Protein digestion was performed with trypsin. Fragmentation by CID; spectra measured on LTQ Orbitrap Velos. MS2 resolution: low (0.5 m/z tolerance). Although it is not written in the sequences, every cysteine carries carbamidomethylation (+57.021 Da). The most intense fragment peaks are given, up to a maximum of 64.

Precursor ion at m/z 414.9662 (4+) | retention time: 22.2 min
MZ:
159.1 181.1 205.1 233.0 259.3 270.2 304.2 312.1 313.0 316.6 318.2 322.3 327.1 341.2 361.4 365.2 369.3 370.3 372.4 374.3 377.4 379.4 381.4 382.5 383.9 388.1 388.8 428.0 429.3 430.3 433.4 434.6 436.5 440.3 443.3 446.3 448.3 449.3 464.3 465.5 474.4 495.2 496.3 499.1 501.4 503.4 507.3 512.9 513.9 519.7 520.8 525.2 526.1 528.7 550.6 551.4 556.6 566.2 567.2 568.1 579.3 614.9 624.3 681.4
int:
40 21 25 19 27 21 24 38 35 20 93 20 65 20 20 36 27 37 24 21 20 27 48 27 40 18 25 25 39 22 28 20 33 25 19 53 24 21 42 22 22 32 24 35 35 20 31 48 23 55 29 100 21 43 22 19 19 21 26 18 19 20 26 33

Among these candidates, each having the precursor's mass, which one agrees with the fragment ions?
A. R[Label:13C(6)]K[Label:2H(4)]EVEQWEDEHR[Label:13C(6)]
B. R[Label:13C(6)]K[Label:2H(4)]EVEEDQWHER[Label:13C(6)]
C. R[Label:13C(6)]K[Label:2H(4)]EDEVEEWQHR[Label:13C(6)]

C. Matched fragment ions of the b and y series: 8 for A, 9 for B and 13 for C.

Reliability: 0.99
Identified fragments:
- Imm-W, 159.1
- y1, 181.1
- b4^2, 270.2
- y2, 318.2
- y3, 446.3
- y7^2, 495.2
- y11^3, 499.1